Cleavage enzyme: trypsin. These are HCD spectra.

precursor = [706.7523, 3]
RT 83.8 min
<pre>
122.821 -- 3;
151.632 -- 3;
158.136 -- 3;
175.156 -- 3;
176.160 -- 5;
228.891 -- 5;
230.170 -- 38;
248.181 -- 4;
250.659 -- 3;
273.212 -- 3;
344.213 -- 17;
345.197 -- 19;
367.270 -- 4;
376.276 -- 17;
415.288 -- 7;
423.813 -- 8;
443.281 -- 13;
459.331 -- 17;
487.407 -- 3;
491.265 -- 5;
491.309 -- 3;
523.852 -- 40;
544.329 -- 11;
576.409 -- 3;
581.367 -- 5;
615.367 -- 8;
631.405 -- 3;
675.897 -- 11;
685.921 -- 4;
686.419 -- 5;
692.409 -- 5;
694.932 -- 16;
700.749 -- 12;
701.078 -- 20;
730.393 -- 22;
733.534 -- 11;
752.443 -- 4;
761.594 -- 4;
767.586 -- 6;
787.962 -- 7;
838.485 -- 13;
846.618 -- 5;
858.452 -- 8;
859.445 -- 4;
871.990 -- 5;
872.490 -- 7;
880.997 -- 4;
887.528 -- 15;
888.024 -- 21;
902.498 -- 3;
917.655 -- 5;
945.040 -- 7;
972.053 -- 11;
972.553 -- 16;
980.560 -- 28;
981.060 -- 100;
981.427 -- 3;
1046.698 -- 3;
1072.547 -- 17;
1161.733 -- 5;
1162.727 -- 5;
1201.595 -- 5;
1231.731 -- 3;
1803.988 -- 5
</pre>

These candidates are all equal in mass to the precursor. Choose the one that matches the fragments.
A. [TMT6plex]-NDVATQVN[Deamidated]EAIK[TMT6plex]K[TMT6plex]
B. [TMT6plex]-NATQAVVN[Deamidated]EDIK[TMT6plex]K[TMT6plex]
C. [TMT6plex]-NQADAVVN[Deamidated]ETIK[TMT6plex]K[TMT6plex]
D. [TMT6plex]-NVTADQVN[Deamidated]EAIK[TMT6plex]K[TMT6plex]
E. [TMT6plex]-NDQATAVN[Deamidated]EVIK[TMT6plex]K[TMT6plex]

Best fit: D

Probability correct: 99%
Ion assignments: {"y5++": 523.852, "whole tag": 230.170, "b5+": 730.393, "y12++": 888.024, "precursor-NH3+++": 701.078, "b8+": 1072.547, "y1+": 376.276, "y4++": 459.331, "b1+": 344.213, "y8++": 694.932, "b2+": 443.281, "y11++": 838.485, "precursor-H2O+++": 700.749, "y2+": 733.534, "b3+": 544.329, "y3++": 423.813, "b6+": 858.452, "b4+": 615.367, "b12++ M+1": 872.490, "y10++": 787.962, "a2+": 415.288, "y4+": 917.655, "y6+ M+1": 1162.727, "y8-NH3++": 686.419, "y3+": 846.618, "y6++": 581.367, "b9+": 1201.595, "b12++": 871.990, "y6+": 1161.733, "y2++": 367.270, "y9++": 752.443, "y8-H2O++": 685.921, "y5+": 1046.698}